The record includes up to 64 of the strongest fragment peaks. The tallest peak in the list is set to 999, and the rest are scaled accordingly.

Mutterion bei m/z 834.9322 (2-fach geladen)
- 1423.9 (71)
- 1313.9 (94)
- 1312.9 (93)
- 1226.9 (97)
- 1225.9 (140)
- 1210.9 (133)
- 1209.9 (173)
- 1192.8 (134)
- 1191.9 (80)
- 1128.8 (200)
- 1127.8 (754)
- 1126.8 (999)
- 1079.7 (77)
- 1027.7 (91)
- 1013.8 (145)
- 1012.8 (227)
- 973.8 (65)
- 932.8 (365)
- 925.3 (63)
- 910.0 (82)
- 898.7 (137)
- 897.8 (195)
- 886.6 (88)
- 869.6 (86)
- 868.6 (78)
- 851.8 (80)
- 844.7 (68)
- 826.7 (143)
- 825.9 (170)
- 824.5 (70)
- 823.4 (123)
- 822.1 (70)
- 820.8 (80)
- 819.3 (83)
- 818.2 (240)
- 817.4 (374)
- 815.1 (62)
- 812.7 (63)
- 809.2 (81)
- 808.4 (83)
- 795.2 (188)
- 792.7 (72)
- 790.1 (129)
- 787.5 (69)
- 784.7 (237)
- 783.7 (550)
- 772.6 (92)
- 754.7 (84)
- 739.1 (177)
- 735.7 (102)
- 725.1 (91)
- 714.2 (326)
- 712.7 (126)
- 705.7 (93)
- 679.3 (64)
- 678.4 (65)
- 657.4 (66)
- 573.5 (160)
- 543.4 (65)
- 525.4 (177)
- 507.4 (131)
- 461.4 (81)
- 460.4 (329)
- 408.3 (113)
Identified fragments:
* 460.4 = y4+
* 573.5 = y5+
* 783.7 = y7+
* 897.8 = y8+
* 1012.8 = y9+
* 1126.8 = y10+
* 1225.9 = y11+
* 1312.9 = y12+
* 714.2 = y13++
* 543.4 = b5+
* 772.6 = b7+
* 886.6 = b8+
* 1209.9 = b11+
* 1423.9 = b13+
* 525.4 = b5-H2O+
* 868.6 = b8-H2O+
* 869.6 = b8-NH3+
* 1079.7 = b10-NH3+
* 1191.9 = b11-H2O+
* 1192.8 = b11-NH3+
* 461.4 = y4+ isotope
* 784.7 = y7+ isotope
* 898.7 = y8+ isotope
* 1013.8 = y9+ isotope
* 1127.8 = y10+ isotope
* 1210.9 = b11+ isotope
* 1226.9 = y11+ isotope
* 1313.9 = y12+ isotope
Putative peptide: EINSVNDNPIIDVAR 0.99
Modified residues: none; Chemical formula: C70H117N21O26; Intensity explained: 58%; Backbone bonds with an ion: 10 of 14; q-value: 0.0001; Precursor neutral mass: 1667.850 Da

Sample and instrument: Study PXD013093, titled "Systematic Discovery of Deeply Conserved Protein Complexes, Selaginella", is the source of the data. Organism of origin: Selaginella moellendorffii. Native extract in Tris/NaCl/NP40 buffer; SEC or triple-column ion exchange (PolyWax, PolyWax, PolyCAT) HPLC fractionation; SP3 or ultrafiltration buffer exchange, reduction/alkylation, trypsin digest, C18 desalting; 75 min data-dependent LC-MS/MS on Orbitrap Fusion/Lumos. Conditions of this sample: run type: fraction series; material: green tissue; extract: native protein extract, size exclusion chromatography; fraction: SEC fraction 20. Proteolysis was carried out with trypsin. Tandem mass spectra were obtained on Orbitrap Fusion Lumos. Fragment tolerance: 0.5 m/z.